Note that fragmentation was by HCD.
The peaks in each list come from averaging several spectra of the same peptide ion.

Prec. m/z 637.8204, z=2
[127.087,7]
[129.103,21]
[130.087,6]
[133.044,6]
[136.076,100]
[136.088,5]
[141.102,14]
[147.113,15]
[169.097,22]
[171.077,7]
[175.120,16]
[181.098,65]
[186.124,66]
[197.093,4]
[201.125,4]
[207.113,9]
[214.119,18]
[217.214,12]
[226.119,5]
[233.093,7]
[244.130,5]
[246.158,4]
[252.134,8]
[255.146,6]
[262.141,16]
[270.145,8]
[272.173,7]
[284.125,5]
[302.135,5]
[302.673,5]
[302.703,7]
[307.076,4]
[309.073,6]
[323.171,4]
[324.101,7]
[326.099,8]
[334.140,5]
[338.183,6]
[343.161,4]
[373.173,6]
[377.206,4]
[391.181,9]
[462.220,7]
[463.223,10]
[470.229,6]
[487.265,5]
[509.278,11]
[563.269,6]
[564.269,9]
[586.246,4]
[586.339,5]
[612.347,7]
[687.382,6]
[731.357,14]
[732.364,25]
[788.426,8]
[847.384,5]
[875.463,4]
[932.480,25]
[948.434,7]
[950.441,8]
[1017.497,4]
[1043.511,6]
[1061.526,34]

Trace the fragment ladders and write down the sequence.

Neutral precursor mass: 1273.626 Da, from m/z 637.8204 at charge 2+.

y series from the C-terminal end, starting value H2O + H+ (19.018):
y1 175.120: +156.102 = R
y2 272.173: +97.053 = P
y4 487.265: +215.092 = a gap, perhaps N + T, or Q + S
y5 586.339: +99.074 = V
y6 687.382: +101.043 = T
y7 788.426: +101.044 = T
y8 875.463: +87.037 = S
y9 932.480: +57.017 = G
y10 1061.526: +129.046 = E
MH+ exceeds the last y ion by 213.11, corresponding to a gap, perhaps G + R, or N + V

For the b series, read from the N-terminus and start from a proton (1.007):
b2 214.119: +213.112 = a gap, perhaps G + R, or N + V
b3 343.161: +129.042 = E

Reading, N- to C-terminus: [213.112]EGSTTV[215.092]PR (unresolved stretches are given as masses).

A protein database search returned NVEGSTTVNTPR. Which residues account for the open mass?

213.112: NV, 213.111 by calculation
215.092: NT, 215.091 by calculation
Its calculated mass is 1273.626 Da, and the precursor gives 1273.626.

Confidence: confident, 99%
Peak annotations:
175.120  y1
186.124  a2
197.093  b2-NH3
214.119  b2
255.146  y2-NH3
272.173  y2
343.161  b3
373.173  internal VEGS
487.265  y4
586.339  y5
687.382  y6
788.426  y7
875.463  y8
932.480  y9
1043.511  y10-H2O
1061.526  y10